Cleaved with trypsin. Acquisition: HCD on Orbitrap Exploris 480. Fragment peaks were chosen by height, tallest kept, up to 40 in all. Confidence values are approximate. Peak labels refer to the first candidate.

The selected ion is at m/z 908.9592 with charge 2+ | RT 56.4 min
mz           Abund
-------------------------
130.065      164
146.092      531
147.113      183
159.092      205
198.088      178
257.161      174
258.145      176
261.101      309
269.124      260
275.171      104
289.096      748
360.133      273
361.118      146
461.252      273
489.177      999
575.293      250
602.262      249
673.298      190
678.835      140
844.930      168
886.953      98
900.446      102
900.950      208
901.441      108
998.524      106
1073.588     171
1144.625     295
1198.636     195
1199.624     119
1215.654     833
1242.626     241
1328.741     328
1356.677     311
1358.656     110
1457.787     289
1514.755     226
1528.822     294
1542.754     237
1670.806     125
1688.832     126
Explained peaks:
m/z 147.113: y(1)
m/z 275.171: y(2)
m/z 461.252: y(3)
m/z 575.293: y(4)
m/z 1073.588: y(8)
m/z 1144.625: y(9)
m/z 1215.654: y(10)
m/z 1328.741: y(11)
m/z 1457.787: y(12)
m/z 1528.822: y(13)
m/z 844.930: y(14)^2
m/z 289.096: b(2)
m/z 360.133: b(3)
m/z 489.177: b(4)
m/z 602.262: b(5)
m/z 673.298: b(6)
m/z 1242.626: b(11)
m/z 1356.677: b(12)
m/z 678.835: b(12)^2
m/z 1542.754: b(13)
m/z 1670.806: b(14)
m/z 257.161: y(2)-H2O
m/z 258.145: y(2)-NH3
m/z 1198.636: y(10)-NH3
m/z 261.101: a(2)
m/z 1514.755: a(13)
m/z 900.446: precursor-NH3^2
m/z 361.118: int(C[+57.0215]AE)
m/z 159.092: imm W
m/z 900.950: precursor-NH3^2 iso1
Putative IDs:
#1 [+57.0215]-AC[+57.0215]AEIAAQRTINWQK, 0.90
PTMs: carbamidomethylation on the N-terminus and carbamidomethylation on C2; Monoisotopic mass: 1815.9050 Da; Precursor mass error: -0.6 ppm; Measured neutral mass: 1815.904 Da